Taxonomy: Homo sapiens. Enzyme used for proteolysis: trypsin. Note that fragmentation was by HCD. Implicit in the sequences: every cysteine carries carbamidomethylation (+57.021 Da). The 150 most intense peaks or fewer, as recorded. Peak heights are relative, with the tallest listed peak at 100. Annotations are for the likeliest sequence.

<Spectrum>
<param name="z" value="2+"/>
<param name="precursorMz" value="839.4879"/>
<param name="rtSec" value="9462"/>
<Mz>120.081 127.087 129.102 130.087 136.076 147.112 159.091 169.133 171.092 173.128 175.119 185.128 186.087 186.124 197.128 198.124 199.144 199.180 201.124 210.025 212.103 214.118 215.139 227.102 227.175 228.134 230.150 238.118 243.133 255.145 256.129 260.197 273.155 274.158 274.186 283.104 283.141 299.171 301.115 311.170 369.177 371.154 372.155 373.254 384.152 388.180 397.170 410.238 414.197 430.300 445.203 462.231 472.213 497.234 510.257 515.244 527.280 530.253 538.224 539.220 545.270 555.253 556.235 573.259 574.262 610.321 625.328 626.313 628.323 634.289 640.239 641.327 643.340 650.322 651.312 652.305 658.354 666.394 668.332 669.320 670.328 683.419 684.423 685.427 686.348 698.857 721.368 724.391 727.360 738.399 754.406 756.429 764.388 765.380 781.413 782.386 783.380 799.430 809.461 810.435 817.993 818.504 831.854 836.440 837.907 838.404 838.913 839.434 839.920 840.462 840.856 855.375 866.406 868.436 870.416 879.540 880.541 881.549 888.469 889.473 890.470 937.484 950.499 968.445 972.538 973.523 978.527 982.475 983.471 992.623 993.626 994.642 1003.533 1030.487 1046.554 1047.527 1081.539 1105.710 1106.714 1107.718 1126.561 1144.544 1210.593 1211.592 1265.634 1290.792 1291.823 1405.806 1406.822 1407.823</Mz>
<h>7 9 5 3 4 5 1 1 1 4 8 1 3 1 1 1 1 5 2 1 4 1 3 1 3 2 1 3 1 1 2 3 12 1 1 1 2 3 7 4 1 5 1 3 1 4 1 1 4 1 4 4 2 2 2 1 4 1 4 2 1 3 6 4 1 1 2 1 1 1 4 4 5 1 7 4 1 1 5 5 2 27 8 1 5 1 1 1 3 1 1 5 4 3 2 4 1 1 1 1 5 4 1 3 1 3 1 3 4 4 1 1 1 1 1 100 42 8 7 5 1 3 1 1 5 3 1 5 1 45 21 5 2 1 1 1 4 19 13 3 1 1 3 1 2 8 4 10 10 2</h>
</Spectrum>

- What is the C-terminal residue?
  It is arginine (R).

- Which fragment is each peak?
  175.119	y1 +R
274.186	y2 +V
373.254	y3 +V
683.419	y6 +PNV
879.540	y8 +PV
992.623	y9 +L
1105.710	y10 +I
1290.792	y12 +GQ
1405.806	y13 +D
273.155	b2 +[+43.0058]-TK
388.180	b3 +D
445.203	b4 +G
573.259	b5 +Q
686.348	b6 +I
799.430	b7 +L
666.394	y6-NH3
255.145	b2-H2O
256.129	b2-NH3
371.154	b3-NH3
555.253	b5-H2O
556.235	b5-NH3
668.332	b6-H2O
669.320	b6-NH3
781.413	b7-H2O
978.527	b9-NH3
545.270	a5
658.354	a6
169.133	PV-CO internal
186.087	GQ internal
186.124	NV-CO internal
197.128	PV internal
199.144	VV internal
199.180	IL-CO internal
212.103	PN internal
214.118	NV internal
227.175	IL internal
299.171	GQI internal
301.115	DGQ internal
311.170	VPN internal
410.238	VPNV internal
414.197	DGQI internal
274.158	b2+i
372.155	b3-NH3+i
574.262	b5+i
670.328	b6-NH3+i
684.423	y6+i
685.427	y6+2i
880.541	y8+i
881.549	y8+2i
993.626	y9+i
1106.714	y10+i
1107.718	y10+2i

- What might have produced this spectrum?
  [+43.0058]-TKDGQILPVPNVVVR (confidence 0.99)

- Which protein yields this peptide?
  Protein RCC2 (RCC2, Q9P258), residues 319 to 333.

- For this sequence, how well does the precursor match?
  From the calculated m/z, 839.4860, an error of +2.3 ppm follows.